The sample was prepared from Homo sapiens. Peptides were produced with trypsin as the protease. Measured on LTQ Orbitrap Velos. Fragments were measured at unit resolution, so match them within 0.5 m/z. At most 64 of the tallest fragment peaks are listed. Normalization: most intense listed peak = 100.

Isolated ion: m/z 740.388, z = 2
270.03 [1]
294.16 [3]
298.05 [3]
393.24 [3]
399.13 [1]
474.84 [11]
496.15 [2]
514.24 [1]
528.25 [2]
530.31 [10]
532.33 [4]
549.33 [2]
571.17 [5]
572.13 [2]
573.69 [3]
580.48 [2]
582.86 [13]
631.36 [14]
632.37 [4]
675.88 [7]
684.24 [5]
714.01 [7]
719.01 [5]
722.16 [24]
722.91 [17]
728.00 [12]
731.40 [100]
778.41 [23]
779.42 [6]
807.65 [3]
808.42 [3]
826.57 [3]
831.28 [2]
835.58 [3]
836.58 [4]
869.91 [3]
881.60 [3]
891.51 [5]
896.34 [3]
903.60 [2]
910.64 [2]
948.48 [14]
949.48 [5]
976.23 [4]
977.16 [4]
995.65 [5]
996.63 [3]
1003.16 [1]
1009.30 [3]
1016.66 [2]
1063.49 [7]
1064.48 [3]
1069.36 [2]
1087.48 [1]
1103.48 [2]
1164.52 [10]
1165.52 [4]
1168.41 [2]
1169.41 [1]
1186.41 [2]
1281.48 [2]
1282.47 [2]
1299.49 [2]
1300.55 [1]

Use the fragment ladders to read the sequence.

The neutral mass calculated from the precursor m/z 740.388 and charge 2+ is 1478.761 Da.

y ladder, starting at 19.018 for water plus a proton, read from the C-terminus:
y2 294.16: +275.14 = a gap consistent with C(+57.02) + D, or F + K/Q, or K/Q + M(+15.99)
y3 393.24: +99.08 = V
y4 530.31: +137.07 = H
y5 631.36: +101.05 = T
y6 778.41: +147.05 = F
y7 891.51: +113.10 = L/I
y8 948.48: +56.97 = G
y9 1063.49: +115.01 = D
y10 1164.52: +101.03 = T
From the end of the y ladder to the whole peptide (MH+): 315.25 = a gap consistent with E + W

The b-ion series, read from the N-terminus, with a start of 1.007 (one proton):
b(n) 1087.48: +1086.47 = an unread stretch
b(n) 1186.41: +98.93 = V
b(n) 1299.49: +113.08 = L/I
Spacing between the final b ion and MH+ minus water: 162.27 = an unread stretch

Together the steps give {315.25}TDGLFTHVL{162.27}, with each open stretch written as its mass. Leu and Ile weigh the same, so both are written L.

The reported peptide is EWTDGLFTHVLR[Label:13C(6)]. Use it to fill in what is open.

Gap 315.25 -> EW (315.122)
Gap 162.27 -> R[Label:13C(6)] (162.121)
Peptide mass: 1478.761 Da (calculated).

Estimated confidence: 0.99
Interpreted peaks:
294.16  y2+
393.24  y3+
530.31  y4+
631.36  y5+
778.41  y6+
891.51  y7+
948.48  y8+
474.84  y8++
1063.49  y9+
1164.52  y10+
582.86  y10++
675.88  y11++
1087.48  b9+
1186.41  b10+
1299.49  b11+
298.05  b2-H2O+
399.13  b3-H2O+
571.17  b5-H2O+
684.24  b6-H2O+
831.28  b7-H2O+
1281.48  b11-H2O+
731.40  precursor-H2O++
572.13  b5-H2O+ isotope
632.37  y5+ isotope
779.42  y6+ isotope
949.48  y8+ isotope
1064.48  y9+ isotope
1165.52  y10+ isotope
1282.47  b11-H2O+ isotope
1300.55  b11+ isotope